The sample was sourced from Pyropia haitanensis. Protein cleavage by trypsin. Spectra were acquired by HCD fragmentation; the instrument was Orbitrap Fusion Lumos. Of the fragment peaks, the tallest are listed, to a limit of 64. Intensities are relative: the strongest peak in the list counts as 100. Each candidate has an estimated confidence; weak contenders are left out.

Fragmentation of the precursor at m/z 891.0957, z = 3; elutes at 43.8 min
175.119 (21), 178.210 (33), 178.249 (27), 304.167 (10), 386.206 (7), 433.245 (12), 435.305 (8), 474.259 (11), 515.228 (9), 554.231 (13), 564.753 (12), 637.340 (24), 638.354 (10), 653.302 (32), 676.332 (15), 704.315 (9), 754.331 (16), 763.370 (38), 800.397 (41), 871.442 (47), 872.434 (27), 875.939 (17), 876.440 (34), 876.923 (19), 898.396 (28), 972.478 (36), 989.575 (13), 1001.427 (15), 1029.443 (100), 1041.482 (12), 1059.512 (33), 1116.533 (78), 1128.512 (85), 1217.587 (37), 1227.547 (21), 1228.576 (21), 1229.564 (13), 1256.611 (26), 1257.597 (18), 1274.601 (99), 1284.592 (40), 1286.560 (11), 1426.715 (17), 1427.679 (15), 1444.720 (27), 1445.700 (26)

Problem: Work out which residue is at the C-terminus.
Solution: R = arginine.

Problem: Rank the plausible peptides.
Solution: SVDDHVTSGMVVGLGTGSTAYYAVER
Confidence: secure, 99%
Close rivals: n/a

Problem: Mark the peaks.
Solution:
175.119,y1
304.167,y2
386.206,y3-NH3
474.259,y4
515.228,b10^2+
554.231,b5
564.753,b11^2+
637.340,y5
754.331,b7
800.397,y6
871.442,y7
898.396,b9
972.478,y8
1029.443,b10
1041.482,y9-H2O
1059.512,y9
1116.533,y10
1128.512,b11
1217.587,y11
1227.547,b12
1256.611,y12-H2O
1257.597,y12-NH3
1274.601,y12
1284.592,b13
1426.715,y14-H2O
1427.679,y14-NH3
1444.720,y14

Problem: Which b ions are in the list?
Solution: b5, b7, b9, b10, b11, b12 and b13.